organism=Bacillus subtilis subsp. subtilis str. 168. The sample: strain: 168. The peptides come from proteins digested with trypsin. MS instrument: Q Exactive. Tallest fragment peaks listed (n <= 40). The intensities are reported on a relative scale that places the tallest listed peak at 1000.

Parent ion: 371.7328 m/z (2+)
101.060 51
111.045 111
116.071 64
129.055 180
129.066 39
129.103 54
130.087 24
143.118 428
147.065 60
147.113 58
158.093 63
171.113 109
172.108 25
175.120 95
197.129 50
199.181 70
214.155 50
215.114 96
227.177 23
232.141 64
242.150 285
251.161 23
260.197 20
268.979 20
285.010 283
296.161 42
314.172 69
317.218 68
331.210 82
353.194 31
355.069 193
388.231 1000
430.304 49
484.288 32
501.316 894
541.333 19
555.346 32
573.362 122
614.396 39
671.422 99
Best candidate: AGILGVGR
Chance of being right: 99%
Close rivals: none found
Formula: C32H59N11O9; Monoisotopic mass: 741.4497 Da; Explained intensity: 68%; Cleavages seen: 7 of 7; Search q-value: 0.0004; Protein's organism: Bacillus subtilis; Neutral mass: 741.451 Da; Stretches of unproven order: none
Matched peaks:
| m/z | ion |
|---|---|
| 388.231 | y4 |
| 501.316 | y5 |
| 143.118 | int GI-CO |
| 242.150 | b3 |
| 171.113 | int GI |
| 671.422 | y7 |
| 215.114 | y2-NH3 |
| 175.120 | y1 |
| 331.210 | y3 |
| 199.181 | int IL-CO |
| 232.141 | y2 |
| 158.093 | y1-NH3 |
| 214.155 | a3 |
| 614.396 | y6 |
| 129.066 | b2 |
| 484.288 | y5-NH3 |
| 251.161 | y5(2+) |
| 227.177 | int IL |